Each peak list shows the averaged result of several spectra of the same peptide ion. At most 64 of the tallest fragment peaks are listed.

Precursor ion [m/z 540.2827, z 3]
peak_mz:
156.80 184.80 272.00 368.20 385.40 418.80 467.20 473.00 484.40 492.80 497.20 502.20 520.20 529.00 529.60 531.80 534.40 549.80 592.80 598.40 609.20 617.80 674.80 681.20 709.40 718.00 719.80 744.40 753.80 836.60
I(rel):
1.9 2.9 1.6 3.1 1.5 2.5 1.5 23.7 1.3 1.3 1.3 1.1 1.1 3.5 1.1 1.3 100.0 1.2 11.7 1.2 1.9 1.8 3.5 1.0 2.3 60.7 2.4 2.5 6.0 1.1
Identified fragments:
418.80	y7^2+
592.80	y10^2+ +SNF
718.00	y12^2+ +SY
753.80	y13^2+ +A
473.00	y12-H2O^3+
744.40	y13-H2O^2+
534.40	precursor-H2O^3+
Likeliest peptide: IASYSNFTHNVLPR, high, 99%
Formula: C73H111N21O21
Theoretical neutral mass: 1617.8263 Da
Intensity explained: 84%
Order taken from the database: S3-Y4, S5-F7, T8-R14

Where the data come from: In terms of species, the sample is from Danio rerio. The fragmentation method was CID. MS2 resolution: low (0.5 m/z tolerance).